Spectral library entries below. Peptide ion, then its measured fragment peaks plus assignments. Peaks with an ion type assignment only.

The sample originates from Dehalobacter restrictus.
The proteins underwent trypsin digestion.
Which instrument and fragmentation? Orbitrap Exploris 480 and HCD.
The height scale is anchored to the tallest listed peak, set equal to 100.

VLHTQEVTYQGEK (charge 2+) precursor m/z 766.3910
110.071=100 imm(H)
129.102=15 y1-H2O
130.086=10 y1-NH3
136.076=11 imm(Y)
147.113=27 y1
185.165=15 a2
186.088=3 internal QG
211.119=4 internal HT-CO
213.159=4 b2
221.104=3 internal HT-H2O
223.156=3 internal LH-CO
230.114=5 internal TQ
239.114=26 internal HT
251.151=17 internal LH
258.145=7 y2-H2O
265.119=2 internal TY
276.156=5 y2
292.129=5 internal YQ
315.131=2 internal QGE
332.208=11 b3-H2O
333.177=34 y3
350.219=65 b3
352.198=4 internal LHT
359.156=4 internal TQE
367.173=3 internal HTQ
393.176=3 internal TYQ
433.256=4 b4-H2O
443.224=7 y4-H2O
444.206=11 y4-NH3
451.266=13 b4
458.225=3 internal TQEV
461.235=19 y4
496.214=6 internal HTQE
541.260=2 y9^2
561.314=5 b5-H2O
579.324=7 b5
624.298=19 y5
651.309=82 y11-H2O^2
660.314=81 y11^2
680.373=2 a6
690.358=5 b6-H2O
707.851=10 y12-H2O^2
708.366=20 b6
716.858=9 y12^2
725.345=29 y6
757.386=23 parent-H2O^2
779.442=2 a7
789.425=4 b7-H2O
807.437=10 b7
824.415=19 y7
890.474=11 b8-H2O
908.483=8 b8
935.442=3 y8-H2O
953.456=26 y8
1053.536=7 b9-H2O
1063.507=4 y9-H2O
1064.489=15 y9-NH3
1071.554=5 b9
1081.516=33 y9
1164.553=7 y10-H2O
1182.563=76 y10
1199.607=3 b10
1301.607=5 y11-H2O
1319.623=13 y11
Est. probability: 0.99

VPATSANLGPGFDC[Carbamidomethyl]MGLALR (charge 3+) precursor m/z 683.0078
120.081=100 imm(F)
158.092=6 y1-NH3
169.134=7 a2
175.119=20 y1
197.129=8 b2
242.150=6 internal GLA
357.176=8 internal PATS
417.176=8 internal PGFD
529.346=20 y5
618.797=6 y11^2
641.325=17 b7
660.387=11 y6
811.429=9 b9
820.416=16 y7
935.449=18 y8
1082.510=7 y9
1139.531=12 y10
1236.588=7 y11
Est. probability: 0.98

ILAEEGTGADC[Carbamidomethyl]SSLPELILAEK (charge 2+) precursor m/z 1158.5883
129.102=11 y1-H2O
130.086=6 y1-NH3
147.113=16 y1
173.092=4 internal AE-CO
185.129=7 internal LA
199.181=22 a2
201.087=17 internal AE
227.103=8 internal PE
227.176=31 b2
258.145=7 y2-H2O
259.093=8 internal EE
276.155=11 y2
298.213=18 b3
314.172=11 internal LAE
330.130=14 internal AEE
340.187=12 internal LPE
345.141=4 internal EGTG
347.193=29 y3
387.151=3 internal AEEG
399.260=5 a4
427.255=15 b4
443.215=14 internal LAEE
453.270=10 internal LPEL
460.277=55 y4
528.304=5 a5
556.296=5 b5
566.355=10 internal PELIL
573.360=17 y5
585.325=3 a6
613.321=4 b6
637.391=7 internal PELILA
686.443=10 y6
696.356=4 b7-H2O
753.380=3 b8-H2O
771.394=4 b8
815.490=3 y7
824.416=3 b9-H2O
842.423=4 b9
912.540=100 y8
957.452=4 b10
1025.630=12 y9
1112.659=12 y10
1199.693=15 y11
1273.542=5 b13-H2O
1359.723=16 y12
1386.627=4 b14-H2O
1404.628=5 b14
1474.746=18 y13
1545.776=10 y14
1602.802=19 y15
1703.856=6 y16
1760.877=10 y17
1761.871=13 y17 13C
1889.917=4 y18
Est. probability: 0.99